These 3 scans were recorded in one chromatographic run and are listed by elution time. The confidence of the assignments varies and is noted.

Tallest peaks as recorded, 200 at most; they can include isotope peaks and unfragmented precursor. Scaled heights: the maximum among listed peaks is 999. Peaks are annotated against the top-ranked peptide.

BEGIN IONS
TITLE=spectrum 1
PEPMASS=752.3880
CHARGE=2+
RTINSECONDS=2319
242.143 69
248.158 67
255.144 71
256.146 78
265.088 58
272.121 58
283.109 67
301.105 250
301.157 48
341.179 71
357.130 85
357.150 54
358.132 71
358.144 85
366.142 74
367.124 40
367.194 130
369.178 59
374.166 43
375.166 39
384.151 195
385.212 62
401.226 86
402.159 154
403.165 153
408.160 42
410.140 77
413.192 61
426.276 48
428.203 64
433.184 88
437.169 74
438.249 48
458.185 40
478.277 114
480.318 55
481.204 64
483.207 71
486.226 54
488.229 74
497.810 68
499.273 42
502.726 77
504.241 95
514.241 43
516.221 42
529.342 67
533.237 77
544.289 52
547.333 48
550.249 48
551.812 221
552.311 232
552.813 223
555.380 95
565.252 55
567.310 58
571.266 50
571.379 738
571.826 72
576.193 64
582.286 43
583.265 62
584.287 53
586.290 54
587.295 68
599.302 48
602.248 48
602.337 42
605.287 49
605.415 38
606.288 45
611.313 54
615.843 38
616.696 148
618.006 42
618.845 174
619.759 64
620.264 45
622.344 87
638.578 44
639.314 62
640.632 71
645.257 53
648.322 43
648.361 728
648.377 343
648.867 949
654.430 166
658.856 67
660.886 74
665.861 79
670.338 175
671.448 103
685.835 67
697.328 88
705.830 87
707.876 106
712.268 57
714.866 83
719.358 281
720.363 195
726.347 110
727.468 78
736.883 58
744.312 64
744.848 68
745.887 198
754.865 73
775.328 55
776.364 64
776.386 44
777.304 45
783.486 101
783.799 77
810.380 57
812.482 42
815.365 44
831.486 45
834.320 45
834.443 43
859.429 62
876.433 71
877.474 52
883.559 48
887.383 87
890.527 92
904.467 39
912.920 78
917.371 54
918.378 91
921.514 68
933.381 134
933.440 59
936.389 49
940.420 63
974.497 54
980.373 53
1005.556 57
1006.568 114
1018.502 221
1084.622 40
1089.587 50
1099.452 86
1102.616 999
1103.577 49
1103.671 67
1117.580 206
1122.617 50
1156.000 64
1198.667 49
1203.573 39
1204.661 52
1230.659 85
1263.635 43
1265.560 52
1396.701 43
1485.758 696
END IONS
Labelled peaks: y2 = 248.158 | y5 = 571.379 | y7 = 727.468 | y8 = 890.527 | y9 = 1005.556 | y10 = 1102.616 | y10 2+ = 551.812 | y11 2+ = 602.337 | b4 = 402.159 | b7 = 777.304 | b8 = 834.320 | b9 = 933.381 | y13-H2O 2+ = 714.866 | b4-H2O = 384.151 | b5-H2O = 481.204 | a4 = 374.166 | y10 2+ iso1 = 552.311 | y10 2+ iso2 = 552.813
Top candidate: GDQTPDYGVPLLTK
Match probability: 0.90
Calculated mass: 1502.7617 Da
Backbone bonds with an ion: 8 of 13
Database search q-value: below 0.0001
Observed mass: 1502.761 Da

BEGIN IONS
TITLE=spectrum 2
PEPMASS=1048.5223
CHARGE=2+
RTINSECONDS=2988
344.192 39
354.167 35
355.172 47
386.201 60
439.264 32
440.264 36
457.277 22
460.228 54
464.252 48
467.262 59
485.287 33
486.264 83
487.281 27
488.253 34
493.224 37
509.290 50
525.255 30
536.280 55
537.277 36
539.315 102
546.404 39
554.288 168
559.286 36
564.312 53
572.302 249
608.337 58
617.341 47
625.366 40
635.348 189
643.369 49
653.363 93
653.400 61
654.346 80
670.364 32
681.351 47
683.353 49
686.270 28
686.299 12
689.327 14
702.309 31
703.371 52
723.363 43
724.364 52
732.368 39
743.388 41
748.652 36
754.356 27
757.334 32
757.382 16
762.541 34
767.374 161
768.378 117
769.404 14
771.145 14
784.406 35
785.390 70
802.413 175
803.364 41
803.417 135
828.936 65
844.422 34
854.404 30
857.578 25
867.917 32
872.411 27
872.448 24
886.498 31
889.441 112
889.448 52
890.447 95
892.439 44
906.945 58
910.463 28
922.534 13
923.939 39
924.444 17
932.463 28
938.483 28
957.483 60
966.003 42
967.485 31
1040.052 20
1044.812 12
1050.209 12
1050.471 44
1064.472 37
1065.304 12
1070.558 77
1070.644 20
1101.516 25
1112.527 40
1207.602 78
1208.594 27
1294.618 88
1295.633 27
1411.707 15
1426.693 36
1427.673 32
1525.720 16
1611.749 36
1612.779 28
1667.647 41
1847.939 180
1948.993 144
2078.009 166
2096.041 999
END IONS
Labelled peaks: y4 = 525.255 | y5 = 681.351 | y8 = 938.483 | y11 = 1207.602 | y12 = 1294.618 | y15 = 1611.749 | b6 = 572.302 | b8 = 802.413 | b9 = 889.448 | b11 = 1101.516 | b17 2+ = 867.917 | b18 = 1847.939 | b19 = 1948.993 | y14-NH3 2+ = 754.356 | y16-NH3 2+ = 854.404 | b5-H2O = 467.262 | b6-H2O = 554.288 | b7-H2O = 653.363 | b7-NH3 = 654.346 | b8-H2O = 784.406 | b8-NH3 = 785.390 | b9-NH3 = 872.411 | b19-H2O 2+ = 966.003 | b8 iso1 = 803.417 | y12 iso1 = 1295.633
Top candidate: AVNSLSVMSPDGGLSRYLTE
Match probability: 0.99
Calculated mass: 2095.0256 Da
Backbone bonds with an ion: 11 of 19
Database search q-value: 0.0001
Observed mass: 2095.030 Da

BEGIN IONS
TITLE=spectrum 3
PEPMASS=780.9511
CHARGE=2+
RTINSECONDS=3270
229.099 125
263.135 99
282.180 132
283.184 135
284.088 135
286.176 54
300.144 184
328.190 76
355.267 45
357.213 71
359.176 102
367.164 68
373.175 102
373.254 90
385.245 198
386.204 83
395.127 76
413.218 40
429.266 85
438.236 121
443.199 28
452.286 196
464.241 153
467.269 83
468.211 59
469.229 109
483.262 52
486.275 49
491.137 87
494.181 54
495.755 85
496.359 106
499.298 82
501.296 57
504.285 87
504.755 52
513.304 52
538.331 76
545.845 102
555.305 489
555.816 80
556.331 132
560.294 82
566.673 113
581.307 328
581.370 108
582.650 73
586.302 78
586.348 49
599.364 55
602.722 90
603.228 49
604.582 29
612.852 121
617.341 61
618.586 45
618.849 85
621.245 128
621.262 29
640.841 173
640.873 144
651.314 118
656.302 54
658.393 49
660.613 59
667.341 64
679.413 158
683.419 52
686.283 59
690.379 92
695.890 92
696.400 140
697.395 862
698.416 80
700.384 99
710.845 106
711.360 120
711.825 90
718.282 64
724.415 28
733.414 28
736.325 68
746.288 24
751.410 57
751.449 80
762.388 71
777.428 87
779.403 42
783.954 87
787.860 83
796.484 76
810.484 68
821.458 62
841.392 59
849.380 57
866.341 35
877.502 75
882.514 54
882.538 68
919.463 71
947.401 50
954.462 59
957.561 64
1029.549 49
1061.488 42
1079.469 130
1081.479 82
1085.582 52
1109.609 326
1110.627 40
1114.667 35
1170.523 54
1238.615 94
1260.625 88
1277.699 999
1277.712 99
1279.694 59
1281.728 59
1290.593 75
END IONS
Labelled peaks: y5 = 499.298 | y7 = 697.395 | y8 = 810.484 | y11 = 1109.609 | y11 2+ = 555.305 | y13 = 1277.699 | y14 2+ = 695.890 | b5 = 452.286 | b8 = 751.410 | b8-H2O = 733.414 | LPA internal = 282.180 | PMAL internal = 413.218 | PAPMAL internal = 581.307
Top candidate: GLLPAPMALPTPLGGR
Match probability: 0.75
Observed mass: 1559.888 Da

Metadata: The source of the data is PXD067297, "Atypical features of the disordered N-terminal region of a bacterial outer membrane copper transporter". The sample originates from Caulobacter vibrioides NA1000. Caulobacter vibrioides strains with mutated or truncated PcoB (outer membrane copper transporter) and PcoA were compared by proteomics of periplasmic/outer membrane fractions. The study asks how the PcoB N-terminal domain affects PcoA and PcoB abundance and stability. The sample: strain: NA1000; medium: PYE. The protease here was trypsin. The instrument used was timsTOF Pro.